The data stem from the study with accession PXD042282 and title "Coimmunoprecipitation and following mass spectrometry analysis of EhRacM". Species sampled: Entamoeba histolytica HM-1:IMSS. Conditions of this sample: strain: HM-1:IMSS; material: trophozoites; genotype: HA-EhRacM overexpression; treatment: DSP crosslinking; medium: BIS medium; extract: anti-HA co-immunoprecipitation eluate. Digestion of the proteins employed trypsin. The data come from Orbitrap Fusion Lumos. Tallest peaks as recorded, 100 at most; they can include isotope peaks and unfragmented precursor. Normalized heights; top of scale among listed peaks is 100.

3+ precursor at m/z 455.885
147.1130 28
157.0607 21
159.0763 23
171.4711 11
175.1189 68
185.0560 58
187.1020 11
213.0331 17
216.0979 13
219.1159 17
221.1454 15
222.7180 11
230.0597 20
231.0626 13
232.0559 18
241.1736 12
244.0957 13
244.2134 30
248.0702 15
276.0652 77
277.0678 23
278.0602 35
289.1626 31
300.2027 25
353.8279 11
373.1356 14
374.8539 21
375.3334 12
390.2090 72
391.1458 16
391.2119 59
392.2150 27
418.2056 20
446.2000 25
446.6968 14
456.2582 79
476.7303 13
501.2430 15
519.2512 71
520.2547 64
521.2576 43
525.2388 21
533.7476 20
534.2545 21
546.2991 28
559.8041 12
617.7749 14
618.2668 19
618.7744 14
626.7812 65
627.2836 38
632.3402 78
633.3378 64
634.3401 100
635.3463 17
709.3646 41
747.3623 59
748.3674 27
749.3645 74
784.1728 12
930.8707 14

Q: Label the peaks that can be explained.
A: 175.12 y1 +R, 289.16 y2 +N, 418.21 y3 +E, 546.30 y4 +K, 709.36 y5 +Y, 476.73 y7^2 +NE, 533.75 y8^2 +N, 626.78 y10^2 +GE, 525.24 y8-NH3^2, 617.77 y10-H2O^2, 618.27 y10-NH3^2, 534.25 y8^2 iso1, 618.77 y10-NH3^2 iso1, 627.28 y10^2 iso1

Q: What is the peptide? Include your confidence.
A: IGENNEYKENR (confident, 99%)

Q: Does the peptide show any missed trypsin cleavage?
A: 1; cleavage was missed after K8.

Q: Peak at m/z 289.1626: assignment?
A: The signal at m/z 289.1626 is annotated y2: the last 2 residues (NR), charge 1+.

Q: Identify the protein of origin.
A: Inositol polyphosphate 5-phosphatase, putative (EHI_160860, C4M2Q4), residues 578 to 588.

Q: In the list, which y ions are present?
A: y1, y2, y3, y4, y5, y7, y8 and y10.